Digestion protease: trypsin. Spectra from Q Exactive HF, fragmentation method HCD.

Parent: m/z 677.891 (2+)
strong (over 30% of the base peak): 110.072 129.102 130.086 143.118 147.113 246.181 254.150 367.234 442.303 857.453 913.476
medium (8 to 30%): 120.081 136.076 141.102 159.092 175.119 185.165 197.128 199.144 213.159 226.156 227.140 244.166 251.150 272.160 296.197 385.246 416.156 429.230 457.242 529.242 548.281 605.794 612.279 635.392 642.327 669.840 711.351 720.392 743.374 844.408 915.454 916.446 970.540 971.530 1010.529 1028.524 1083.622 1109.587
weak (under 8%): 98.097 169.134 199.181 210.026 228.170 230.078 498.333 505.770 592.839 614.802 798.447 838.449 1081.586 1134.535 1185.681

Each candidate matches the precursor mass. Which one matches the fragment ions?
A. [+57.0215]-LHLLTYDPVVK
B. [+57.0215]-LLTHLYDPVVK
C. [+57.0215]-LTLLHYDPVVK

C: [+57.0215]-LTLLHYDPVVK.

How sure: 85%
Assignments: 143.118 a1, 442.303 y4, 254.150 b2-H2O, 129.102 y1-H2O, 147.113 y1, 367.234 b3-H2O, 246.181 y2, 913.476 b7, 110.072 imm H, 130.086 y1-NH3, 857.453 y7, 416.156 internal HYD, 272.160 b2, 136.076 imm Y, 635.392 b5, 197.128 internal PV, 199.144 internal VV, 970.540 y8, 1109.587 b9, 429.230 y7^2, 1083.622 y9, 720.392 y6, 385.246 b3, 244.166 a2, 296.197 internal PVV, 457.242 b7^2, 529.242 internal LHYD, 251.150 internal LH, 1010.529 b8, 498.333 b4, 798.447 b6, 592.839 y10^2, 228.170 y2-H2O, 169.134 internal PV-CO, 505.770 b8^2